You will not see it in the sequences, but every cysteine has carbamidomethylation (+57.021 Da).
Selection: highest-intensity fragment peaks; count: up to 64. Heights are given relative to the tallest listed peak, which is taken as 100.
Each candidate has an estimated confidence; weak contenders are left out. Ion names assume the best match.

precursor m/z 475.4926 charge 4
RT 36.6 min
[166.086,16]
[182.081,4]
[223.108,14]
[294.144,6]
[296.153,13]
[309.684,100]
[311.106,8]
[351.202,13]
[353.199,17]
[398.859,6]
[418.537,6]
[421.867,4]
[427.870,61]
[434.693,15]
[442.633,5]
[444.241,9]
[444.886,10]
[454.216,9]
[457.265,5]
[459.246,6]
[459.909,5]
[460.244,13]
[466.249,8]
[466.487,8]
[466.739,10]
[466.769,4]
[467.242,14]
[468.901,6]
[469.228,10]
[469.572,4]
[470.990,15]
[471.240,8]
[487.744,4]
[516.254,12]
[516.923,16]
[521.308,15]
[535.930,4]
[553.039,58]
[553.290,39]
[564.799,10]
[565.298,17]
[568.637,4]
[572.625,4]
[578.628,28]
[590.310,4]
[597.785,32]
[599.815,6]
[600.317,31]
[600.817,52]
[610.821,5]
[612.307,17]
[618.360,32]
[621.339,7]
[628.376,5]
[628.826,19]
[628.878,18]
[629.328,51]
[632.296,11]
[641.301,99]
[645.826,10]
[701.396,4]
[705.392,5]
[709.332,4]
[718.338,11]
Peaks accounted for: y1 = 166.086; y3 = 351.202; y5 = 521.308; y6 = 618.360; y6^2 = 309.684; y7 = 705.392; y7^2 = 353.199; b4^2 = 296.153; b9^2 = 487.744; b10^2 = 516.254; b11^2 = 597.785; b11^3 = 398.859; b12^2 = 641.301; b12^3 = 427.870; b14^2 = 718.338; b15^3 = 516.923; b16^3 = 535.930; b17^3 = 578.628; y14-H2O^2 = 645.826; b3-NH3 = 459.246; b12-H2O^2 = 632.296; b14-H2O^2 = 709.332; parent-H2O^4 = 470.990; parent-NH3^4 = 471.240
Peptide: YRRN[+0.9840]GTGPAGYSPGIGKF
ID confidence: 0.95
Modified residues: deamidation on N4 | Mass error: -1.2 ppm | Matched intensity: 51% | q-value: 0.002 | Order not shown by the fragments: Y1-N4, G5-A9

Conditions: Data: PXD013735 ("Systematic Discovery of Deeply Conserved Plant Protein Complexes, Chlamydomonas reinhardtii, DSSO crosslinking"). The sample analysed here came from Chlamydomonas reinhardtii. Digestion: chymotrypsin. Instrument: Orbitrap Fusion Lumos (fragmentation by CID).